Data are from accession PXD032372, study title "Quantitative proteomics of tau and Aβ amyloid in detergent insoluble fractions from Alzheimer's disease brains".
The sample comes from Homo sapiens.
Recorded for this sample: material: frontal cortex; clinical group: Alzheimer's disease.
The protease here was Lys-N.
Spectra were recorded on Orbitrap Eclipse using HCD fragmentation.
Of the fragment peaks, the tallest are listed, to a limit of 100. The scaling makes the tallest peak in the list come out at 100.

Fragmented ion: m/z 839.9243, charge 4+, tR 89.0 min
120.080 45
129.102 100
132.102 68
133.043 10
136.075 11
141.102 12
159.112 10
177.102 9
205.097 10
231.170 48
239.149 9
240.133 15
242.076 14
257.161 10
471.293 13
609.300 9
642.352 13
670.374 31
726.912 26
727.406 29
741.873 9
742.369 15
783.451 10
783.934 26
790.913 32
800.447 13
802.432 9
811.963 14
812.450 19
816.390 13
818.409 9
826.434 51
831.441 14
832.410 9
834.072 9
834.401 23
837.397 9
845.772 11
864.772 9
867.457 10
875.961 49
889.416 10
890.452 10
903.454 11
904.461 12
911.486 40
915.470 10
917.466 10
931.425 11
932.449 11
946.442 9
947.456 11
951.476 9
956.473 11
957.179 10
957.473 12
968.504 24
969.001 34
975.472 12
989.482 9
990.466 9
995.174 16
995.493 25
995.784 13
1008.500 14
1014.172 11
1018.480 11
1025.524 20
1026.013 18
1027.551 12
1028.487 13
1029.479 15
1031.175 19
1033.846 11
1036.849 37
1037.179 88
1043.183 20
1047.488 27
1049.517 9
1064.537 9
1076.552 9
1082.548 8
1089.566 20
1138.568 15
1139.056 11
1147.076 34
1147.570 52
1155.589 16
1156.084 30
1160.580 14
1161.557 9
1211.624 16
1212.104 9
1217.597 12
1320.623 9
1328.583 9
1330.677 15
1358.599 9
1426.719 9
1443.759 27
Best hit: KQTIGNSC[+57.0215]GTIGLIHAVANNQDKLGFEDGSVL
Estimated probability: 0.99
Modified residues: carbamidomethylation on C8
Chemical formula: C143H234N42O49S
Backbone bonds with an ion: 21 of 31
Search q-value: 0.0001
Protein match: Ubiquitin carboxyl-terminal hydrolase isozyme L1 (UCHL1, P09936)
Residues: 83-114
Order taken from the database: K1-Q2, T3-I4, G5-N6, S7-C8, K23-E27, D28-S30
Matched peaks: 120.080 -> b2-H2O^2 | 132.102 -> y1 | 133.043 -> immonium C(cam) | 231.170 -> y2 | 239.149 -> b2-H2O | 240.133 -> b2-NH3 | 257.161 -> b2 | 471.293 -> b4 | 609.300 -> b12^2 | 642.352 -> b6 | 790.913 -> b15^2 | 826.434 -> b16^2 | 867.457 -> b17-NH3^2 | 875.961 -> b17^2 | 889.416 -> b8 | 911.486 -> b18^2 | 946.442 -> b9 | 956.473 -> b27^3 | 957.473 -> y18^2 | 968.504 -> b19^2 | 969.001 -> b19^2 iso1 | 1025.524 -> b20^2 | 1029.479 -> b10-H2O | 1047.488 -> b10 | 1089.566 -> b21^2 | 1138.568 -> b22-NH3^2 | 1147.076 -> b22^2 | 1147.570 -> b22^2 iso1 | 1160.580 -> b11 | 1217.597 -> b12 | 1330.677 -> b13 | 1426.719 -> b14-NH3 | 1443.759 -> b14